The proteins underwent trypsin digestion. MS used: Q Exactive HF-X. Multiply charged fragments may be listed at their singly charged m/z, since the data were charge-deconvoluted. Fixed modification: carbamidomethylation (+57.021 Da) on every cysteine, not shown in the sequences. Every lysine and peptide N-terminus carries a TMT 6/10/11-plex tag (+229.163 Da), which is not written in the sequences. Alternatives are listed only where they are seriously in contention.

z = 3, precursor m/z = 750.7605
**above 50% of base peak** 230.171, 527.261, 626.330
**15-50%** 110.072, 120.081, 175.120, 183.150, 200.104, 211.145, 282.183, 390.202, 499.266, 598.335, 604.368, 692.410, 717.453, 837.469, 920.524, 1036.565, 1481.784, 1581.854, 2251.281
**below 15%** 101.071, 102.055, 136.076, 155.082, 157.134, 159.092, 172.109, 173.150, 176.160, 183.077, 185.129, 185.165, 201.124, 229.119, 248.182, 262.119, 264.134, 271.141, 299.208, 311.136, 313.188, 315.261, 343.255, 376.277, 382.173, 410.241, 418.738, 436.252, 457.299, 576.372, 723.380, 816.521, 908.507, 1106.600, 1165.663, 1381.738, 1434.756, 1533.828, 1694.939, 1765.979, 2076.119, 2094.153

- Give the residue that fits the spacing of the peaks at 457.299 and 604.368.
  The residue mass of phenylalanine (F) is 147.068, which matches the gap of 147.069.

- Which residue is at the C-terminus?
  Arginine, R.

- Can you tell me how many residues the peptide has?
  Number of residues: 15.

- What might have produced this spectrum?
  LNFIVTGLQDIDKCR (secure, 99%)

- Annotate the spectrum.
  - immonium Q, 101.071
- immonium F, 120.081
- y_1, 175.120
- tag ion, 230.171
- a_1, 315.261
- b_1, 343.255
- b_2, 457.299
- a_3, 576.372
- b_3, 604.368
- y_3, 692.410
- b_4, 717.453
- b_5, 816.521
- y_5, 920.524
- y_10, 1434.756
- y_11, 1533.828

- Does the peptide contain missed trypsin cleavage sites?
  After K13; 1 in total.

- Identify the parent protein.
  Mediator of RNA polymerase II transcription subunit 10 (MED10, Q9BTT4), residues 41 to 55.